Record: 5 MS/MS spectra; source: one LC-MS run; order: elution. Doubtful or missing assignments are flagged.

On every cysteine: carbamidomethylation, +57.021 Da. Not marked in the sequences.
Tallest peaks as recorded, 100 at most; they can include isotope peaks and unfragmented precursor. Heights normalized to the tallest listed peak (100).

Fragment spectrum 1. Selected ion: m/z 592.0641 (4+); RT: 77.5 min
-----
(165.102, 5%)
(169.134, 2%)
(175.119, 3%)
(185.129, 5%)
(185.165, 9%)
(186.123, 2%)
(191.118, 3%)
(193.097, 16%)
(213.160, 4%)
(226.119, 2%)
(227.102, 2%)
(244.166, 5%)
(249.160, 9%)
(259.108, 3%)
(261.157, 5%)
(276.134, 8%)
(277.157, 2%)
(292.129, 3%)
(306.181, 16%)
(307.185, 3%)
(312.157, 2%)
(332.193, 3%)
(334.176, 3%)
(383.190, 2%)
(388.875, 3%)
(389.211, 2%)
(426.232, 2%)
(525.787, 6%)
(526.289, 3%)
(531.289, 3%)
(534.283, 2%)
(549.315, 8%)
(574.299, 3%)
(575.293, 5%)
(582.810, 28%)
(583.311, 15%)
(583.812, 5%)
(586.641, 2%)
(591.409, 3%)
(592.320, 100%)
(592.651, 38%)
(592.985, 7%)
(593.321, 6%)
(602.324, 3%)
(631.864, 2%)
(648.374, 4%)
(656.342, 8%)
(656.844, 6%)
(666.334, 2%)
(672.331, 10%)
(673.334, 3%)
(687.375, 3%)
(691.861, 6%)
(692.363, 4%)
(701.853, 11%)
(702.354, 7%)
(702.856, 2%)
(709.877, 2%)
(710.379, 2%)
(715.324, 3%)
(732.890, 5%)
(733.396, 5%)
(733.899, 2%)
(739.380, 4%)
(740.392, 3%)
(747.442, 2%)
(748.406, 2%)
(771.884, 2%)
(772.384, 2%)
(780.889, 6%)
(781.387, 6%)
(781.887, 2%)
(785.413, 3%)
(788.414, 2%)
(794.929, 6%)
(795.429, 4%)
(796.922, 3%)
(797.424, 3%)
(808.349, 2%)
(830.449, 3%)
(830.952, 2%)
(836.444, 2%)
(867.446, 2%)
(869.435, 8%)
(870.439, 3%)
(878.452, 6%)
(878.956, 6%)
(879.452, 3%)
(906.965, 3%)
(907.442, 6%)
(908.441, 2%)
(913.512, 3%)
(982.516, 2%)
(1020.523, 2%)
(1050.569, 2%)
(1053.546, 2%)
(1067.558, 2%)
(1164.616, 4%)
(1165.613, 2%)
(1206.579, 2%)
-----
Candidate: GKAPEIGSEIAFPSLQHAAQANK as its M+1 isotope
Match probability: 99%
Annotated peaks:
261.16 y2 +NK
332.19 y3 +A
531.29 y5 +AQ
602.32 y6 +A
739.38 y7 +H
867.45 y8 +Q
1067.56 y10 +SL
534.28 y10++
1164.62 y11 +P
582.81 y11++
388.88 y11+++
656.34 y12++ +F
691.86 y13++ +A
748.41 y14++ +I
186.12 b2 +GK
869.44 b9
982.52 b10 +I
1053.55 b11 +A
574.30 y11-NH3++
426.23 internal KAPE
389.21 y11+++ isotope
583.31 y11++ isotope
583.81 y11++ 2nd isotope
656.84 y12++ isotope
692.36 y13++ isotope
870.44 b9 isotope
1165.61 y11 isotope

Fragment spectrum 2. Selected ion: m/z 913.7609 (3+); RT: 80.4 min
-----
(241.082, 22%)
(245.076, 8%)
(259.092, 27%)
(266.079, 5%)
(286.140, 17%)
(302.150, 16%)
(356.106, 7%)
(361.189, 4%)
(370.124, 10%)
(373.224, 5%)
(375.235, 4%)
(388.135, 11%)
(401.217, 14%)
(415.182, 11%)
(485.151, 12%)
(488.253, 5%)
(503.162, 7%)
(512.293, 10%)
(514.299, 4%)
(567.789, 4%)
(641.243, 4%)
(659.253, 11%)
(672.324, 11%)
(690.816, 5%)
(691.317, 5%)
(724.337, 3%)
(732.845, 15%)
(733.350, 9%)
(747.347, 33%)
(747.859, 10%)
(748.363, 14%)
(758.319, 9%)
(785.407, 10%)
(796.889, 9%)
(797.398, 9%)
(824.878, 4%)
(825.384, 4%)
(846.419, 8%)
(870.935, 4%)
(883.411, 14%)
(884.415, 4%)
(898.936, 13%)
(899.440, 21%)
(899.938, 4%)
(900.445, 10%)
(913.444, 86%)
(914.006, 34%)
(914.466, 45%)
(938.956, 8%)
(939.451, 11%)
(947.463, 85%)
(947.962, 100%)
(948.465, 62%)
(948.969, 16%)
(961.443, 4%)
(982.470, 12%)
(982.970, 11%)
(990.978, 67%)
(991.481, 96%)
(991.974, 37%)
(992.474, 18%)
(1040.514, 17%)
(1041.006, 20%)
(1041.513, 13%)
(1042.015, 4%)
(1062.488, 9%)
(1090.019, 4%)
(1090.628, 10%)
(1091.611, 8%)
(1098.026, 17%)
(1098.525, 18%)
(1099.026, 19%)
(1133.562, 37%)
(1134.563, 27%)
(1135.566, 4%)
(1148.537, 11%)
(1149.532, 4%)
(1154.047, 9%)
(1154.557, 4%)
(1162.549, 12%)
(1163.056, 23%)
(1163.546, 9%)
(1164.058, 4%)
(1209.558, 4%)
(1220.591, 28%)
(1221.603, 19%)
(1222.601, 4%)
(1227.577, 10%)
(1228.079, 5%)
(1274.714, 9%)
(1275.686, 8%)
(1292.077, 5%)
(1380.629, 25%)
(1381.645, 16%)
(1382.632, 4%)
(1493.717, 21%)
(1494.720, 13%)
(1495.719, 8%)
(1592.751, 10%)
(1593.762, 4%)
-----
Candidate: GVEEEDVSPGFVLCSPHNLCHTVR as its M+1 isotope
Match probability: 99%
Annotated peaks:
375.24 y3 +TVR
512.29 y4 +H
672.32 y5 +C
785.41 y6 +L
899.44 y7 +N
1133.56 y9 +PH
1220.59 y10 +S
1380.63 y11 +C
690.82 y11++
1493.72 y12 +L
796.89 y13++ +V
898.94 y15++ +GF
947.46 y16++ +P
990.98 y17++ +S
1040.51 y18++ +V
1098.03 y19++ +D
1162.55 y20++ +E
286.14 b3 +GVE
415.18 b4 +E
659.25 b6 +ED
758.32 b7 +V
938.96 y16-NH3++
982.47 y17-NH3++
1154.05 y20-NH3++
641.24 b6-H2O
241.08 internal EE-H2O
245.08 internal ED
259.09 internal EE
302.15 internal PGF
370.12 internal EEE-H2O
388.14 internal EEE
401.22 internal PGFV
503.16 internal EEED
514.30 internal PGFVL
691.32 y11++ isotope
797.40 y13++ isotope
900.45 y7 isotope
939.45 y16-NH3++ isotope
947.96 y16++ isotope
948.47 y16++ 2nd isotope
948.97 y16++ 3rd isotope
982.97 y17-NH3++ isotope
991.48 y17++ isotope
991.97 y17++ 2nd isotope
992.47 y17++ 3rd isotope
1098.53 y19++ isotope
1099.03 y19++ 2nd isotope
1134.56 y9 isotope
1135.57 y9 2nd isotope
1154.56 y20-NH3++ isotope
1163.06 y20++ isotope
1221.60 y10 isotope
1222.60 y10 2nd isotope
1494.72 y12 isotope
1495.72 y12 2nd isotope

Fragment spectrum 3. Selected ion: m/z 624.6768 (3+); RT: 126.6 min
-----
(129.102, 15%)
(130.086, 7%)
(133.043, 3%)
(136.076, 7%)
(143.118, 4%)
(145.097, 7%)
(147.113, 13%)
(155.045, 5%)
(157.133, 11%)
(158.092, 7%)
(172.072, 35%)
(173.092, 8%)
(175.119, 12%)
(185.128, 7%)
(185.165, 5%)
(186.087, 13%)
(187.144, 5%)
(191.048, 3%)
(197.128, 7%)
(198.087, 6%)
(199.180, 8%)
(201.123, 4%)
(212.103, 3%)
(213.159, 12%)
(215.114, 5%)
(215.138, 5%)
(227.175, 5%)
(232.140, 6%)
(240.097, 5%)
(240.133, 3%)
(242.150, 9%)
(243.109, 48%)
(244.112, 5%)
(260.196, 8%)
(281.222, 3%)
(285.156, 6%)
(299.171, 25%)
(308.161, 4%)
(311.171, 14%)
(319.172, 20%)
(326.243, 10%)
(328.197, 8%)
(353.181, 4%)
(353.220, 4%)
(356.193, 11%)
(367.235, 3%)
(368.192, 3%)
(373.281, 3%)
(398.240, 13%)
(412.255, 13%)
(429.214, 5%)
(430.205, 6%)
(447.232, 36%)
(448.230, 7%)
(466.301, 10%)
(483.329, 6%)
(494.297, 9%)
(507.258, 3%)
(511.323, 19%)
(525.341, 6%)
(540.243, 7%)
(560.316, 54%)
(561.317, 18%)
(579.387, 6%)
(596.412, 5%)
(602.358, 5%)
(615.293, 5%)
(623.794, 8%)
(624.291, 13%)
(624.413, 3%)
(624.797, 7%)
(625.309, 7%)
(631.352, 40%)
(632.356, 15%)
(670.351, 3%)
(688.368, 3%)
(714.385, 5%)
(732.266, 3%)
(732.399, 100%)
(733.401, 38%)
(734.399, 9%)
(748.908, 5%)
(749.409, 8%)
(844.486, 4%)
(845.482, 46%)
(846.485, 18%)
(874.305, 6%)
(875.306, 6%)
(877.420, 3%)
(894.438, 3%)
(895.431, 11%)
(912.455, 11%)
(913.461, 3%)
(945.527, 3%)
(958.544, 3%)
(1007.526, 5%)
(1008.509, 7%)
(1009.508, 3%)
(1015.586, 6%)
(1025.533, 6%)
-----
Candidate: GNAIQGSLNGLITAIQSGR as its M+2 isotope
Match probability: 99%
Annotated peaks:
175.12 y1 +R
232.14 y2 +G
319.17 y3 +S
447.23 y4 +Q
560.32 y5 +I
631.35 y6 +A
732.40 y7 +T
845.48 y8 +I
1015.59 y10 +GL
172.07 b2 +GN
243.11 b3 +A
356.19 b4 +I
912.46 b10
1025.53 b11 +L
158.09 y1-NH3
430.21 y4-NH3
714.39 y7-H2O
748.91 y15-H2O++
749.41 y15-NH3++
155.05 b2-NH3
894.44 b10-H2O
895.43 b10-NH3
1007.53 b11-H2O
1008.51 b11-NH3
215.11 a3
328.20 a4
145.10 internal TA-CO
157.13 internal AI-CO
173.09 internal TA
185.13 internal AI
186.09 internal NA
187.14 internal IT-CO
197.13 internal IT-H2O
199.18 internal LI-CO
201.12 internal SL
215.14 internal IT
227.18 internal LI
242.15 internal IQ
285.16 internal LNG
299.17 internal NAI
398.24 internal LNGL
244.11 b3 isotope
561.32 y5 isotope
632.36 y6 isotope
733.40 y7 isotope
734.40 y7 2nd isotope
846.49 y8 isotope
913.46 b10 isotope
1009.51 b11-NH3 isotope

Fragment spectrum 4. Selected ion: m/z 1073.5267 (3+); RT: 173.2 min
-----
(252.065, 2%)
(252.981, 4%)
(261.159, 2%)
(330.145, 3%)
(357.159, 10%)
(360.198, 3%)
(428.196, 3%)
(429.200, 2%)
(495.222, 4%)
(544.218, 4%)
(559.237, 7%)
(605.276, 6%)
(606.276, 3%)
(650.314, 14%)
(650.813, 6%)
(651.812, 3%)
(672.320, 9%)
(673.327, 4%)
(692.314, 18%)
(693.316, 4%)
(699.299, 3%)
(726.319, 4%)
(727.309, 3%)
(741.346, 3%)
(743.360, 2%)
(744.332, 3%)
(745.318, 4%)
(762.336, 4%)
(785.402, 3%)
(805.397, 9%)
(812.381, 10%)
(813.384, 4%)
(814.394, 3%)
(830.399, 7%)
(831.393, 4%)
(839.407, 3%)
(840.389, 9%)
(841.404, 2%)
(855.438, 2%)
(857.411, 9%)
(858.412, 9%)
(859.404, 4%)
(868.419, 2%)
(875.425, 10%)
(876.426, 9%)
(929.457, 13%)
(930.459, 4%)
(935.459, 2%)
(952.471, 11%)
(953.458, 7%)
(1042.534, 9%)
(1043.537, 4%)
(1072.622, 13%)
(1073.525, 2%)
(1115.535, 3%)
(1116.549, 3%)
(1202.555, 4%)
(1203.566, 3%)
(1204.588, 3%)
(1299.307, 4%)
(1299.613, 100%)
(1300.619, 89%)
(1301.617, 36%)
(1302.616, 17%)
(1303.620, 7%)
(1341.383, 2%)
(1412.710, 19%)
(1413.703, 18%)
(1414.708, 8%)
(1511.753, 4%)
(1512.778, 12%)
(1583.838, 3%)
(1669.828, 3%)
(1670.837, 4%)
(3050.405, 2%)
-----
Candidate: SNSSWSLLPMQAMLSAVIPSYFISGGMGQR as its M+3 isotope
Match probability: 70%
Other possibilities: SNSSWSLLPMQ(deam)AMLSAVIPSYFISGGMGQR as its M+2 isotope (15%)
Annotated peaks for the leading candidate:
360.20 y3 +GQR
605.28 y6 +GGM
692.31 y7 +S
805.40 y8 +I
952.47 y9 +F
1115.54 y10 +Y
1202.56 y11 +S
1299.61 y12 +P
650.31 y12++
1412.71 y13 +I
1511.75 y14 +V
1669.83 y16 +SA
762.34 b7
875.43 b8 +L
935.46 y9-NH3
544.22 b5-H2O
744.33 b7-H2O
745.32 b7-NH3
857.41 b8-H2O
261.16 internal FI
357.16 internal PMQ
428.20 internal PMQA
495.22 internal PSYF
559.24 internal PMQAM
672.32 internal PMQAML
606.28 y6 isotope
650.81 y12++ isotope
673.33 internal PMQAML isotope
693.32 y7 isotope
858.41 b8-H2O isotope
876.43 b8 isotope
1203.57 y11 isotope
1300.62 y12 isotope
1301.62 y12 2nd isotope
1302.62 y12 3rd isotope
1413.70 y13 isotope
1414.71 y13 2nd isotope
1670.84 y16 isotope

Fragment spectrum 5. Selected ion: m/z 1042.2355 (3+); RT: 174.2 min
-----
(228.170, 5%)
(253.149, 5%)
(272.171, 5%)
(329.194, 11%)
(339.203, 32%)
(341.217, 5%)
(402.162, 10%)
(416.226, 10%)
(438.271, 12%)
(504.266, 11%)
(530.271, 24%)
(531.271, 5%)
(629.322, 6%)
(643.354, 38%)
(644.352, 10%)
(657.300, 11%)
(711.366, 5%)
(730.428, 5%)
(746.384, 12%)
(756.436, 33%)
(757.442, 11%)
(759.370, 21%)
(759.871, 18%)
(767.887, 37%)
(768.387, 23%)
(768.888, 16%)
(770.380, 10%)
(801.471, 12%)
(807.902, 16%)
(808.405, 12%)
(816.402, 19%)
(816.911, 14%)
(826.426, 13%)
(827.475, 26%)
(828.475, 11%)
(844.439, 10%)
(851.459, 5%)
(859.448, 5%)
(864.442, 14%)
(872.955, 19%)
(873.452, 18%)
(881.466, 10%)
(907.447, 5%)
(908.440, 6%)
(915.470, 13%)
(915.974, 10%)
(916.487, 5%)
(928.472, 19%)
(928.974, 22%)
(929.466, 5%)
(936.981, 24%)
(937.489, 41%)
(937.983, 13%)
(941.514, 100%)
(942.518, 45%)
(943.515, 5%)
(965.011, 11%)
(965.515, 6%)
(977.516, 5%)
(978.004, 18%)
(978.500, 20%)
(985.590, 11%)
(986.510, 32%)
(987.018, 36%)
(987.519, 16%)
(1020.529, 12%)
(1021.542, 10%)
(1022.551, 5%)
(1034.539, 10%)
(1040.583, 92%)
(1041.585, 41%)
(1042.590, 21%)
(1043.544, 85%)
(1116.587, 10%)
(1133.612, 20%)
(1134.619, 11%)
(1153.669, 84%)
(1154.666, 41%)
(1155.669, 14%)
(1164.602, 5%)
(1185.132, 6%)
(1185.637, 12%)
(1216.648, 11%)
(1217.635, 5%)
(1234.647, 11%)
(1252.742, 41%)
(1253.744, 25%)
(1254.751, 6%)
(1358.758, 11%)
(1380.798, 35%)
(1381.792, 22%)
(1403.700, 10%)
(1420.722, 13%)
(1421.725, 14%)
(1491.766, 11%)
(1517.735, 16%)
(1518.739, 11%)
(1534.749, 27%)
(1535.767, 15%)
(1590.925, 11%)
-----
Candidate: (carb)-HSFEIIHLLTGENPLQVLVNAIINSGPR
Match probability: 25%
Annotated peaks:
272.17 y2 +PR
329.19 y3 +G
416.23 y4 +S
530.27 y5 +N
643.35 y6 +I
756.44 y7 +I
827.48 y8 +A
941.51 y9 +N
1040.58 y10 +V
1153.67 y11 +L
1252.74 y12 +V
1380.80 y13 +Q
1590.93 y15 +PL
657.30 b5
770.38 b6 +I
907.45 b7 +H
1020.53 b8 +L
1133.61 b9 +L
1234.65 b10 +T
1420.72 b12 +GE
1534.75 b13 +N
767.89 b13++
816.40 b14++ +P
872.96 b15++ +L
936.98 b16++ +Q
986.51 b17++ +V
1185.13 b21++
1216.65 b10-H2O
1517.74 b13-NH3
759.37 b13-NH3++
807.90 b14-NH3++
864.44 b15-NH3++
928.47 b16-NH3++
977.52 b17-H2O++
978.00 b17-NH3++
1034.54 b18-NH3++
339.20 internal PLQ
341.22 internal LQV
402.16 internal TGEN
438.27 internal PLQV
531.27 y5 isotope
644.35 y6 isotope
757.44 y7 isotope
759.87 b13-NH3++ isotope
768.39 b13++ isotope
768.89 b13++ 2nd isotope
808.41 b14-NH3++ isotope
816.91 b14++ isotope
828.48 y8 isotope
873.45 b15++ isotope
928.97 b16-NH3++ isotope
937.49 b16++ isotope
937.98 b16++ 2nd isotope
942.52 y9 isotope
943.52 y9 2nd isotope
978.50 b17-NH3++ isotope
987.02 b17++ isotope
987.52 b17++ 2nd isotope
1041.59 y10 isotope
1042.59 y10 2nd isotope
1134.62 b9 isotope
1154.67 y11 isotope
1155.67 y11 2nd isotope
1185.64 b21++ isotope
1253.74 y12 isotope
1254.75 y12 2nd isotope
1381.79 y13 isotope
1421.73 b12 isotope
1518.74 b13-NH3 isotope

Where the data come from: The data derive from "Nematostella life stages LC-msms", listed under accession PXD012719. The origin of the sample is Nematostella vectensis. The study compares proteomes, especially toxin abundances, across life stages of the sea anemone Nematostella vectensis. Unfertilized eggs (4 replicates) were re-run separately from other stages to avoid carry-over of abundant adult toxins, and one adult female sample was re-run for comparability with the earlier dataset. Protease for the digest: trypsin. Instrument: Q Exactive, HCD.